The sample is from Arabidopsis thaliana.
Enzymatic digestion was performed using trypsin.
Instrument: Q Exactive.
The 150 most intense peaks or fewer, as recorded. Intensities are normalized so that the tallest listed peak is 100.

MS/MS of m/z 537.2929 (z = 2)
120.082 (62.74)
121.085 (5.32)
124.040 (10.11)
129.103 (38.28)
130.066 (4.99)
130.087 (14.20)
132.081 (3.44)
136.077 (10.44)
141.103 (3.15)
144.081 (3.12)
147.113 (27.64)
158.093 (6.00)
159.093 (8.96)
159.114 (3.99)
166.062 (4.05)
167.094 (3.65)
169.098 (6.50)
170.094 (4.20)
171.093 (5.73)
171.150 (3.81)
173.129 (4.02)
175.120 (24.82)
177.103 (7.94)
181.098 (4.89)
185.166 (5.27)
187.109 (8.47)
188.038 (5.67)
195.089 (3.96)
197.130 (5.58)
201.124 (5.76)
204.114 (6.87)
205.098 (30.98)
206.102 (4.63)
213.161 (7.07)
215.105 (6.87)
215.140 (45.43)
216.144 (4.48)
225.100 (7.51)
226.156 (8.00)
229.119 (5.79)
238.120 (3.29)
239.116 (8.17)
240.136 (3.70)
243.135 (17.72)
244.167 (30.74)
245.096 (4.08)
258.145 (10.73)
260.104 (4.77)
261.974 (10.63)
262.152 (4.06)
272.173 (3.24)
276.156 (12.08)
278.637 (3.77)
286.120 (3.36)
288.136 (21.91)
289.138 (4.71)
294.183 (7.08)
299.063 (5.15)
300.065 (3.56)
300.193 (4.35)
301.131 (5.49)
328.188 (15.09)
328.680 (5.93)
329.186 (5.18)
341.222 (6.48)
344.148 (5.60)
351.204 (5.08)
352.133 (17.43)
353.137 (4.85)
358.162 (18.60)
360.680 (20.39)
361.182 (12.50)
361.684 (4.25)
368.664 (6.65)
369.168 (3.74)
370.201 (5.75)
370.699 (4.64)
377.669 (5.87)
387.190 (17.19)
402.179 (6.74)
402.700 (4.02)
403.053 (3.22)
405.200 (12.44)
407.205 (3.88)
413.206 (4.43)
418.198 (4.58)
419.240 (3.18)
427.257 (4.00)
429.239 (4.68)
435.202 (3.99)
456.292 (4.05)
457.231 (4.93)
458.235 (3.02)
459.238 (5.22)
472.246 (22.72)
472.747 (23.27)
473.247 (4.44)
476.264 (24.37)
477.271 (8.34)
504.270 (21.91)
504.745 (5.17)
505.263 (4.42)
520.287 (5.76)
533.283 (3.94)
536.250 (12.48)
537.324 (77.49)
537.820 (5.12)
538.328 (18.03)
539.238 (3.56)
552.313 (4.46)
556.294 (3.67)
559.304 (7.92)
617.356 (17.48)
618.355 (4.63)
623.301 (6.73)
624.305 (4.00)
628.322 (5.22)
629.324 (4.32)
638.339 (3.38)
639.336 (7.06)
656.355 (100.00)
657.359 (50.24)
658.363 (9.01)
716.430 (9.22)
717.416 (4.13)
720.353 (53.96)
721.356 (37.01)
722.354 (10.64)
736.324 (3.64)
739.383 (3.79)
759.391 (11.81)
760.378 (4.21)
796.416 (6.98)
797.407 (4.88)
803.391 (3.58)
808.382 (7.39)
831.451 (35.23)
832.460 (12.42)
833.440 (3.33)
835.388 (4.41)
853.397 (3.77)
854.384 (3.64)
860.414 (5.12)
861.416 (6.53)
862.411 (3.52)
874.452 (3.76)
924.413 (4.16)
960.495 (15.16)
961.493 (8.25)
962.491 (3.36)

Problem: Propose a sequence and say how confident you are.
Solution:
1) LEDVIVEEK 99%

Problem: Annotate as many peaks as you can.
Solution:
* 129.10 = y1-H2O
* 130.09 = y1-NH3
* 147.11 = y1
* 215.14 = a2
* 216.14 = a2+i
* 243.14 = b2
* 258.15 = y2-H2O
* 276.16 = y2
* 328.19 = int DVI
* 344.15 = int EDV
* 358.16 = b3
* 387.19 = y3-H2O
* 405.20 = y3
* 427.26 = int DVIV
* 429.24 = a4
* 457.23 = b4
* 458.24 = b4+i
* 504.27 = y4
* 552.31 = b5-H2O
* 617.36 = y5
* 618.36 = y5+i
* 716.43 = y6
* 831.45 = y7
* 832.46 = y7+i
* 960.50 = y8
* 961.49 = y8+i
* 962.49 = y8+2i

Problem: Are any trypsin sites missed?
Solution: No site was missed.

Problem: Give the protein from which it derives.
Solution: Neurofilament protein-like protein (At3g05900, F4J9K9), residues 288 to 296 (shared; other genes: 2).

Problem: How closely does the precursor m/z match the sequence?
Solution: Calculation gives m/z 537.2899, hence an error of +5.6 ppm.